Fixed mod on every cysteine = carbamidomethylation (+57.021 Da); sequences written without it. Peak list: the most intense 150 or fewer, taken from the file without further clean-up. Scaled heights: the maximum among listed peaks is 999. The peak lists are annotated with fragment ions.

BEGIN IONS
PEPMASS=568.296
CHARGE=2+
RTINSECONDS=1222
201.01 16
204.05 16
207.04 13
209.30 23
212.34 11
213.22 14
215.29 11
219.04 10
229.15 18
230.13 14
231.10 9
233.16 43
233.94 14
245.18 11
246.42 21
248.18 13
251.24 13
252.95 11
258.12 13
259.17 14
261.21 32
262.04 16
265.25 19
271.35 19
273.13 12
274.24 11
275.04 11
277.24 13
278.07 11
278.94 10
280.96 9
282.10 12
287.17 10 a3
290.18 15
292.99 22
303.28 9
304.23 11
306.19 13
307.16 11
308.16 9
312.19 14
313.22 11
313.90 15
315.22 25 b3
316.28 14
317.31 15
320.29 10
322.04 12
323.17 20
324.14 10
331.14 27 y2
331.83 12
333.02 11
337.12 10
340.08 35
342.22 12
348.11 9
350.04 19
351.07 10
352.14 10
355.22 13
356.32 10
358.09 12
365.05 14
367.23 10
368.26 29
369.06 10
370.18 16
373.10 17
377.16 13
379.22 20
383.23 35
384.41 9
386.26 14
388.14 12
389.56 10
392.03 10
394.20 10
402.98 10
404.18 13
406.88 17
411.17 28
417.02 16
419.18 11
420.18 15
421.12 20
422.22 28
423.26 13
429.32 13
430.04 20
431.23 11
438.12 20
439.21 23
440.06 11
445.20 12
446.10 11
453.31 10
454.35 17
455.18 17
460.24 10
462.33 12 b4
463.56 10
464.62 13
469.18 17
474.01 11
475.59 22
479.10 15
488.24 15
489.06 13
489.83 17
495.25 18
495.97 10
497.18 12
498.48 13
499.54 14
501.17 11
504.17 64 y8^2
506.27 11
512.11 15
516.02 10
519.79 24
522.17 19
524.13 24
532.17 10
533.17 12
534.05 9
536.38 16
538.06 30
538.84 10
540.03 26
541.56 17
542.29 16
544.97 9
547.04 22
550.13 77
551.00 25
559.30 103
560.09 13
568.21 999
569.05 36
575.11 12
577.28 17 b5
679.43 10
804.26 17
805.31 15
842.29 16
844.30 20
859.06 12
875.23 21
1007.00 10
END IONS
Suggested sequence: KGEFDIDRR
Probability correct: 0.95
Modified residues: none
Chemical formula: C48H78N16O16
Matched intensity: 4%
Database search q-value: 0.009
From protein: Putative cysteine desulfurase NifS (nifS, P38033)
Position in protein: 378-386
Taxon: Bacillus subtilis
Observed mass: 1134.577 Da
Residues the ladder does not order: G2-E3, I6-D7

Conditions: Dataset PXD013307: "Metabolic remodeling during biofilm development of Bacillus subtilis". The sample was prepared from Bacillus subtilis subsp. subtilis NCIB 3610 = ATCC 6051 = DSM 10. The sample: strain: NCIB 3610; material: pellicle biofilm cells; time: 32 h. The digestion used trypsin. Peptide fragmentation: HCD. The fragment scans are low resolution (about ±0.5 m/z).